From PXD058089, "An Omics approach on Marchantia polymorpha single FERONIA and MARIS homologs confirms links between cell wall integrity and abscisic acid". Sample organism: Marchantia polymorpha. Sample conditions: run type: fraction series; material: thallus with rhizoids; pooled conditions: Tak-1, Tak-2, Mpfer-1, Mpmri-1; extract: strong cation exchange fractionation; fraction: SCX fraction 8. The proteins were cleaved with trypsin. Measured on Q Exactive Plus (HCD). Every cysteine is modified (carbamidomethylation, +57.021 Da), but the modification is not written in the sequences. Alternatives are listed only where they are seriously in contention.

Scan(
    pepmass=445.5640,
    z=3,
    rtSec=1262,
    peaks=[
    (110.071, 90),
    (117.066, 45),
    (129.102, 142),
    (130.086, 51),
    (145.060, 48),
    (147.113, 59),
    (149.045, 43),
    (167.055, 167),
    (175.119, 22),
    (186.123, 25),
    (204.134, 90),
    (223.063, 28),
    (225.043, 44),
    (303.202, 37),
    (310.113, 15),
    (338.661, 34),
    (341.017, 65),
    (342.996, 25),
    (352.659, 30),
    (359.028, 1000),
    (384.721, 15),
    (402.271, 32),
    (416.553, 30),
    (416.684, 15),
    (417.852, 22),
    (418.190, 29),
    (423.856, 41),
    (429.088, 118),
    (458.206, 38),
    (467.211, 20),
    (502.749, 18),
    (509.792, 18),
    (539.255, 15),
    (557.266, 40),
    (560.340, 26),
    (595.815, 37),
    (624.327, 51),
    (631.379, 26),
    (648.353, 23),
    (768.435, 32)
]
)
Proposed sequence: [-17.0265]-QFDSRSARTVGK
Certainty: 90%
Formula: C56H91N19O19
Share of listed intensity explained: 15%
Bond coverage: 3 of 11
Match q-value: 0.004
Source protein: J domain-containing protein (AXG93_2528s1520, A0A176WR65)
Protein positions: 37-48
Species: Marchantia polymorpha
Measured neutral mass: 1333.670 Da
Order not fixed by the main ion series: Q1-T9
Fragment matches:
y1	147.113
y2	204.134
y3	303.202
y1-H2O	129.102
y1-NH3	130.086
y2-H2O	186.123